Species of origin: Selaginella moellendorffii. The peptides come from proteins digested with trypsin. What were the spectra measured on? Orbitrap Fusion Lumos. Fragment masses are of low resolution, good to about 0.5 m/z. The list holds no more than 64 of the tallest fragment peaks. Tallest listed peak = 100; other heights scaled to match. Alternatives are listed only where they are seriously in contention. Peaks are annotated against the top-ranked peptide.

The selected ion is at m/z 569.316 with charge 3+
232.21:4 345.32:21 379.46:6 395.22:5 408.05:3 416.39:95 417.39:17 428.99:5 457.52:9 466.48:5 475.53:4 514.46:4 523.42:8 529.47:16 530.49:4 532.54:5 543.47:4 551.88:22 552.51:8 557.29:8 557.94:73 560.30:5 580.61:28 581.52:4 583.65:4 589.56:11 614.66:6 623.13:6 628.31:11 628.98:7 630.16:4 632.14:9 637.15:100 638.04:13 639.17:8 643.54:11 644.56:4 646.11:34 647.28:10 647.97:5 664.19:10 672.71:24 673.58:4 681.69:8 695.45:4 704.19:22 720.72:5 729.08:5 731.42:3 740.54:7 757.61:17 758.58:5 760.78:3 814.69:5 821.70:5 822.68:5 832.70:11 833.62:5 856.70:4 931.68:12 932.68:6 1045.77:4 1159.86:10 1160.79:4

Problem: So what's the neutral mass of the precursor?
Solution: Take the m/z, subtract 1.00728, multiply what remains by 3, and you get 1704.926 Da.

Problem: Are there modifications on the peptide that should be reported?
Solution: Negative.

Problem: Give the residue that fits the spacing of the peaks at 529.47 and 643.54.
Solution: The gap amounts to 114.07; the matching residue is asparagine (N) at residue mass 114.04.

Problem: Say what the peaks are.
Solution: 232.21 -> y2+, 345.32 -> y3+, 379.46 -> y7++, 416.39 -> y4+, 417.39 -> y4+ isotope, 428.99 -> y8++, 475.53 -> b9++, 529.47 -> y5+, 530.49 -> y5+ isotope, 532.54 -> b10++, 580.61 -> b11-H2O++, 583.65 -> y11++, 589.56 -> b11++, 637.15 -> b12-H2O++, 643.54 -> y6+, 644.56 -> y6+ isotope, 646.11 -> b12++, 672.71 -> b13-H2O++, 681.69 -> b13++, 704.19 -> y13++, 731.42 -> b7-H2O+, 740.54 -> y7-NH3+, 757.61 -> y7+, 758.58 -> y7+ isotope, 760.78 -> y14++, 856.70 -> y8+, 931.68 -> b9-H2O+, 932.68 -> b9-H2O+ isotope

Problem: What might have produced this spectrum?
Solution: EGIIQHATVNNLAIGR
P(correct): 0.99